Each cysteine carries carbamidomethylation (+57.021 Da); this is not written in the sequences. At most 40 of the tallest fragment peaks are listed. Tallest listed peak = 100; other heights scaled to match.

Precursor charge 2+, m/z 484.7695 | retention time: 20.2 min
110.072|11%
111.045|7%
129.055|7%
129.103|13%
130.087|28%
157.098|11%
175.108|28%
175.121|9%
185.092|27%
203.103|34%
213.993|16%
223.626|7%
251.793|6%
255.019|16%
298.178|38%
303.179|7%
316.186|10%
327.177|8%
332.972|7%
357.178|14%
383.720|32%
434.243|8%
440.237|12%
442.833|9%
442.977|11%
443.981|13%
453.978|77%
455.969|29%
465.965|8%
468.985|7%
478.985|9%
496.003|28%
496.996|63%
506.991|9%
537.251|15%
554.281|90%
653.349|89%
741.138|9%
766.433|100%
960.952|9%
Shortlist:
- TTLVNHQR - 0.99
Calculated monoisotopic mass: 967.5199 Da | Share of listed intensity explained: 56% | Backbone bonds with an ion: 7 of 7 | Species: Homo sapiens | Measured neutral mass: 967.524 Da
Annotated peaks:
110.072|11% <immonium H>
111.045|7% <unassigned>
129.055|7% <unassigned>
129.103|13% <unassigned>
130.087|28% <unassigned>
157.098|11% <unassigned>
175.108|28% <a2>
175.121|9% <y1>
185.092|27% <b2-H2O>
203.103|34% <b2>
213.993|16% <unassigned>
223.626|7% <unassigned>
251.793|6% <unassigned>
255.019|16% <unassigned>
298.178|38% <b3-H2O>
303.179|7% <y2>
316.186|10% <b3>
327.177|8% <y5 2+>
332.972|7% <unassigned>
357.178|14% <unassigned>
383.720|32% <y6 2+>
434.243|8% <y7 2+>
440.237|12% <y3>
442.833|9% <unassigned>
442.977|11% <unassigned>
443.981|13% <unassigned>
453.978|77% <unassigned>
455.969|29% <unassigned>
465.965|8% <unassigned>
468.985|7% <unassigned>
478.985|9% <unassigned>
496.003|28% <unassigned>
496.996|63% <unassigned>
506.991|9% <unassigned>
537.251|15% <y4-NH3>
554.281|90% <y4>
653.349|89% <y5>
741.138|9% <unassigned>
766.433|100% <y6>
960.952|9% <unassigned>

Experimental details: The origin of the sample is Homo sapiens. Proteolysis: trypsin. Precursors were fragmented using HCD.